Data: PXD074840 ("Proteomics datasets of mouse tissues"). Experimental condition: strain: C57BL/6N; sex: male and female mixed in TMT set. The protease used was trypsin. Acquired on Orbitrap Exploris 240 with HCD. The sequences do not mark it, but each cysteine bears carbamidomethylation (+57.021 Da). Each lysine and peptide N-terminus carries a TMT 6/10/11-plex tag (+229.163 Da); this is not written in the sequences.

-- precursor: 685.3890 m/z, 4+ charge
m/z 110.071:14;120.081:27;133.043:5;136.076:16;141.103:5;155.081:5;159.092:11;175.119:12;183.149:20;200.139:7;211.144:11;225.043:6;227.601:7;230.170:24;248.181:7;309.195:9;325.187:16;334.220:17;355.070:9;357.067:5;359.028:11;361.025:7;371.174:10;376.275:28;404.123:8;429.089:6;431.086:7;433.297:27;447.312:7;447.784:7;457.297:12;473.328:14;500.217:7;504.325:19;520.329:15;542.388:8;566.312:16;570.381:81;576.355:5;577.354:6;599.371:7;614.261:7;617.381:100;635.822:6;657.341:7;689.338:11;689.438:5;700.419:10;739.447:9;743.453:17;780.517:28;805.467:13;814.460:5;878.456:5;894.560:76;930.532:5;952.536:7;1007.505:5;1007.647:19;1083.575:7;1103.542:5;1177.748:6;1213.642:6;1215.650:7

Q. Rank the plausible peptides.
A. LNLPINIIGLAPLCENM[+15.9949]PSGK [confident]

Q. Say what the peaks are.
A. Imm-C(cam) (133.043); internal LP-CO (183.149); internal LP (211.144); intact tag (230.170); y4++ (309.195); internal NLP (325.187); internal PLC (371.174); y1+ (376.275); internal CEN (404.123); y2+ (433.297); b2+ (457.297); internal PLCE (500.217); y3+ (520.329); a3+ (542.388); b3+ (570.381); y4-H2O+ (599.371); internal PLCEN (614.261); y4+ (617.381); y10-CH4SO++ (657.341); y10++ (689.338); y5-CH4SO+ (700.419); b5+ (780.517); y6-CH4SO+ (814.460); y6+ (878.456); b6+ (894.560); y7+ (1007.505); b7+ (1007.647); b9+ (1177.748)

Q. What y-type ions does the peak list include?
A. y1, y2, y3, y4, y6, y7 and y10.

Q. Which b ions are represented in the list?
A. b2, b3, b5, b6, b7 and b9.

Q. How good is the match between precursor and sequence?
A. Compared with the calculated m/z (685.3892), the error amounts to -0.3 ppm.

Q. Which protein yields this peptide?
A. Cytosol aminopeptidase (Lap3, Q9CPY7), residues 322 to 342.